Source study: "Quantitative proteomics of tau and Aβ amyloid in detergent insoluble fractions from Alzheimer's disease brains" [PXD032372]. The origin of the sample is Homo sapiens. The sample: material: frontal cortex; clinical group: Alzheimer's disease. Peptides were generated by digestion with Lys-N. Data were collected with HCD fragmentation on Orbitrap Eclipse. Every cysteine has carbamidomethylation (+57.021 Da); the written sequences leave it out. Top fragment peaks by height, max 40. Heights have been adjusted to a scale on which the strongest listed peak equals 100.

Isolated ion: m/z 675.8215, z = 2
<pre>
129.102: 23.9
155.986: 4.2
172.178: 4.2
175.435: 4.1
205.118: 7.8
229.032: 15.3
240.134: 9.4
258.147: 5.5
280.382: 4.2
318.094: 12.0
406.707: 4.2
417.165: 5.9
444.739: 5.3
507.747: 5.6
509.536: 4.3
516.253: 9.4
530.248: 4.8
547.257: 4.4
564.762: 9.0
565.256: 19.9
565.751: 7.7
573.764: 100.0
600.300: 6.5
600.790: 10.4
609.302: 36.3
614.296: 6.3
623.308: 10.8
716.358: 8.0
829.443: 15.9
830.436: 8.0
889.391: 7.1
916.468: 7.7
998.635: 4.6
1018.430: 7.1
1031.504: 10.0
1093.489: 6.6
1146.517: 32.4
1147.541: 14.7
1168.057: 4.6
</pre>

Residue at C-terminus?
Serine, written S.

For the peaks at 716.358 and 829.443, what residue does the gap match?
Observed difference: 113.085. Matching residue: leucine or isoleucine (L/I). Residue mass: 113.084.

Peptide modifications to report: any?
No reportable modification.

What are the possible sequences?
KESKDQLSDDVS (99%)

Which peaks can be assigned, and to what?
  205.12 y2
  1093.49 y10
  547.26 y10²⁺
  258.15 b2
  716.36 b6
  829.44 b7
  916.47 b8
  1031.50 b9
  516.25 b9²⁺
  1146.52 b10
  573.76 b10²⁺
  623.31 b11²⁺
  417.17 y4-H2O
  240.13 b2-H2O
  406.71 b7-NH3²⁺
  507.75 b9-NH3²⁺
  564.76 b10-H2O²⁺
  565.26 b10-NH3²⁺
  614.30 b11-H2O²⁺
  318.09 internal-SDD

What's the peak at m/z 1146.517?
It is b10 at m/z 1146.517: the first 10 residues (KESKDQLSDD), charge 1+.

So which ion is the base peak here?
Peak at m/z 573.764, assigned b10²⁺: the first 10 residues (KESKDQLSDD), charge 2+.

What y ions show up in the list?
y2 and y10.